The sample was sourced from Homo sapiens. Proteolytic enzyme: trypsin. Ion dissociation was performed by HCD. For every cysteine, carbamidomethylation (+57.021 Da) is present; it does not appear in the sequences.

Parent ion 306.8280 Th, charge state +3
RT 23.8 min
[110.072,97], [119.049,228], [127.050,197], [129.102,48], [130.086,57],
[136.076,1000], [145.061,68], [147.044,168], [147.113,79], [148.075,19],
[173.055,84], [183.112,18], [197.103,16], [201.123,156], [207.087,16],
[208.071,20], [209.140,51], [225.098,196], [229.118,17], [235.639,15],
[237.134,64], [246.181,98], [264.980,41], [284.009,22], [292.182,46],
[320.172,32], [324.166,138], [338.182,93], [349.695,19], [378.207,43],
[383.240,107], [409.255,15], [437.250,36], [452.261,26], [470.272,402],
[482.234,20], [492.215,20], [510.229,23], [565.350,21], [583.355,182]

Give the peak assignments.
- immonium H, 110.07
- y1-H2O, 129.10
- y1-NH3, 130.09
- immonium Y, 136.08
- GN(+0.98)-CO internal, 145.06
- y1, 147.11
- GN(+0.98) internal, 173.06
- LS-H2O internal, 183.11
- SH-CO internal, 197.10
- LS internal, 201.12
- SH-H2O internal, 207.09
- HV-CO internal, 209.14
- SH internal, 225.10
- N(+0.98)L internal, 229.12
- y4^2, 235.64
- HV internal, 237.13
- y2, 246.18
- y5^2, 292.18
- LSH-H2O internal, 320.17
- SHV internal, 324.17
- LSH internal, 338.18
- y6^2, 349.70
- y7^2, 378.21
- y3, 383.24
- LSHV internal, 437.25
- y4-H2O, 452.26
- y4, 470.27
- y5-H2O, 565.35
- y5, 583.36

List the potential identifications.
YGN(+0.98)LSHVK
Confidence in the match: confident